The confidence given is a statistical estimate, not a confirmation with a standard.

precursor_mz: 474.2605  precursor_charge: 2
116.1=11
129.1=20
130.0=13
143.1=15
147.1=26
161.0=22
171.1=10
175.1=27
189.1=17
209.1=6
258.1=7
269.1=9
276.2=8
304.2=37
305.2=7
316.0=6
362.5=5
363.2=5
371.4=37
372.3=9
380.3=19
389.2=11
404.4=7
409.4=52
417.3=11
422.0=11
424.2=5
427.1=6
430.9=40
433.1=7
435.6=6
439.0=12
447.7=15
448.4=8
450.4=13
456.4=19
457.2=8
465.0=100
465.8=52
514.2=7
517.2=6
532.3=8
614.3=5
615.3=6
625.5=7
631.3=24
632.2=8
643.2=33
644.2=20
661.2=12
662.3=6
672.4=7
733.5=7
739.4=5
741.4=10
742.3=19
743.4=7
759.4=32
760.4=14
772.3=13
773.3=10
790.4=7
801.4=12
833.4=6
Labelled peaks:
| m/z | ion |
|---|---|
| 129.1 | y1-H2O |
| 147.1 | y1 |
| 161.0 | a2 |
| 189.1 | b2 |
| 258.1 | y2-H2O |
| 276.2 | y2 |
| 380.3 | y6 2+ |
| 389.2 | y3 |
| 430.9 | y7 2+ |
| 465.0 | p-H2O 2+ |
| 517.2 | y4 |
| 614.3 | y5-NH3 |
| 631.3 | y5 |
| 632.2 | y5 isotope |
| 672.4 | b6 |
| 741.4 | y6-H2O |
| 742.3 | y6-NH3 |
| 743.4 | y6-NH3 isotope |
| 759.4 | y6 |
| 760.4 | y6 isotope |
| 801.4 | b7 |
Putative peptide: STQNKLEK (0.99)
Formula: C39H70N12O15
Calculated monoisotopic mass: 946.5084 Da
Cleavages seen: 7 of 7
Protein: Nucleoprotein TPR (Tpr, F6ZDS4)
Protein's organism: Mus musculus
Observed mass: 946.506 Da

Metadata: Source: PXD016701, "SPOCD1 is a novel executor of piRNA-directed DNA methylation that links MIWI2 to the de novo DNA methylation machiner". Sample source (organism): Mus musculus. The study asks how the piRNA-guided protein MIWI2 directs de novo DNA methylation of young transposable elements in male foetal germ cells. Anti-HA affinity purifications from foetal testes of mice carrying HA-tagged SPOCD1 were compared with the same purification from wild-type testes to find SPOCD1-associated proteins, with lysates treated with benzonase. Recorded for this sample: material: foetal testis; time: embryonic day 16.5; genotype: Spocd1 HA-tagged (Spocd1HA/+); treatment: benzonase; extract: anti-HA immunoprecipitation. The proteins underwent trypsin digestion. Precursors were fragmented using HCD; instrument: Orbitrap Fusion Lumos. Fragment m/z values are accurate only to about 0.5.